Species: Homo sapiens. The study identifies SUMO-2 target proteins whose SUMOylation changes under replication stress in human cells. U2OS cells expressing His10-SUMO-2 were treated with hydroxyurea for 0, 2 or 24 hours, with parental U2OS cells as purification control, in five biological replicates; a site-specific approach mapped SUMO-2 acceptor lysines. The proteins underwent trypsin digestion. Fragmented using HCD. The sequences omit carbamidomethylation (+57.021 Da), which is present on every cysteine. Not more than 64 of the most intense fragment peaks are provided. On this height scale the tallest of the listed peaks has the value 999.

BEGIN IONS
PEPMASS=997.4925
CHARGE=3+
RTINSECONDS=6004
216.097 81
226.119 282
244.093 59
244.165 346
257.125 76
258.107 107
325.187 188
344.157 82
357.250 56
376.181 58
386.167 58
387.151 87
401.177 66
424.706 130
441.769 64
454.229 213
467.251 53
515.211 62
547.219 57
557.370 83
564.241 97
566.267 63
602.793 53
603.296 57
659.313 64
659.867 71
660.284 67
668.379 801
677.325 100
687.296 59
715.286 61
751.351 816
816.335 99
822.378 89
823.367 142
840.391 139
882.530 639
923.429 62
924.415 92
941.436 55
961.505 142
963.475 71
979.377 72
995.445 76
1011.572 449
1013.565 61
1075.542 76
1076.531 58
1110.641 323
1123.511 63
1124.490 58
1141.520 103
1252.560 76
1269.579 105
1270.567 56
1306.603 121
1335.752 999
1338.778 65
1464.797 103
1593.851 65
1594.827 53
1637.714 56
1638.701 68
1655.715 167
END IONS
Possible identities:
- NTQGYLYTAEGAQEEPQVEPLDLSLPK [0.99]
PTMs: none
Mass error: +0.0 ppm
Share of listed intensity explained: 74%
Backbone bonds with an ion: 18 of 26
Protein: Zinc finger E-box-binding homeobox 1 (ZEB1, P37275)
Protein's organism: Homo sapiens
Measured neutral mass: 2989.456 Da
Ion assignments: 1335.75: y12 | 668.38: y12++ | 882.53: y8 | 1011.57: y9 | 244.17: y2 | 1110.64: y10 | 226.12: int(PQ) | 454.23: int(EPQV) | 325.19: int(PQV) | 1655.72: b15 | 823.37: b7-NH3 | 840.39: b7 | 258.11: int(QE) | 1269.58: b12 | 1464.80: y13 | 1141.52: b10 | 677.33: b6 | 564.24: b5 | 924.42: b8-NH3 | 822.38: b7-H2O | 387.15: int(QEE) | 557.37: y5 | 344.16: b3 | 216.10: b2 | 1252.56: b12-NH3 | 257.13: int(GAQ) | 995.45: b9-NH3 | 659.87: y12-NH3++ | 1638.70: b15-NH3 | 401.18: b4 | 1593.85: y14 | 659.31: b6-H2O | 441.77: y8++ | 1123.51: b10-H2O | 923.43: b8-H2O | 1124.49: b10-NH3 | 386.17: int(EGAQ) | 547.22: b5-NH3 | 357.25: y3 | 1637.71: b15-H2O | 941.44: b8